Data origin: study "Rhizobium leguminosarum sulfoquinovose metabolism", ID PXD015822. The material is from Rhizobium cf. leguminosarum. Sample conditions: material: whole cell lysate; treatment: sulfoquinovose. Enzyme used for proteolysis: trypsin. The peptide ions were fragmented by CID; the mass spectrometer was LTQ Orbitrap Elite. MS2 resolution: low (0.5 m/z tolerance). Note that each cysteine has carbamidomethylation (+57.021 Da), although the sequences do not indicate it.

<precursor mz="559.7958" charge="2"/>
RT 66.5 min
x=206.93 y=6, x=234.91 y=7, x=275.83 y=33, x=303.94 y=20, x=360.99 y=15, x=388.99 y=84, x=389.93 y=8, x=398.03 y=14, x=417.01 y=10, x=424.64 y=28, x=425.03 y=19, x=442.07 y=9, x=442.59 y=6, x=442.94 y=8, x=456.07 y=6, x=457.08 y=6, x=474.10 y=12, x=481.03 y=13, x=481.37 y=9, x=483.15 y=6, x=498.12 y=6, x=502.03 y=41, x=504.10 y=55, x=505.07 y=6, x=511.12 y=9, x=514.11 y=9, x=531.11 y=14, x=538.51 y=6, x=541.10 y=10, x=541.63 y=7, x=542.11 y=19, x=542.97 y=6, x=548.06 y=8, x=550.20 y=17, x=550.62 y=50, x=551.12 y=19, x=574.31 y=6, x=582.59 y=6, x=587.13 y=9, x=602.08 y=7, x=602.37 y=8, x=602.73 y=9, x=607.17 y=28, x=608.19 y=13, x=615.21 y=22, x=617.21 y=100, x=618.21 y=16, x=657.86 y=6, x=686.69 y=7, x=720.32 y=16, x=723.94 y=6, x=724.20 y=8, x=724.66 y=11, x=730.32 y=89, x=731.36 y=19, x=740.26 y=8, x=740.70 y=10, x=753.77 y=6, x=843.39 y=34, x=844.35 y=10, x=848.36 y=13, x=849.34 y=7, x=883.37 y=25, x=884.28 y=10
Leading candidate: CDIILSLER (near certain)
Modified residues: only the fixed ones
Chemical formula: C47H83N13O16S
Theoretical neutral mass: 1117.5801 Da
Precursor mass error: -2.8 ppm
Intensity explained: 56%
Backbone bonds with an ion: 6 of 8
Protein match: FAD-binding oxidoreductase (HLI17_27580, A0A7Y2W8A3)
Location: 91-99
Order taken from the database: C1-D2, E8-R9
Explained peaks:
- 303.94: y(2)
- 417.01: y(3)
- 504.10: y(4)
- 617.21: y(5)
- 730.32: y(6)
- 843.39: y(7)
- 275.83: b(2)
- 388.99: b(3)
- 502.03: b(4)
- 615.21: b(5)
- 360.99: a(3)
- 474.10: a(4)
- 550.62: p-H2O++
- 389.93: b(3) isotope
- 505.07: y(4) isotope
- 618.21: y(5) isotope
- 731.36: y(6) isotope
- 844.35: y(7) isotope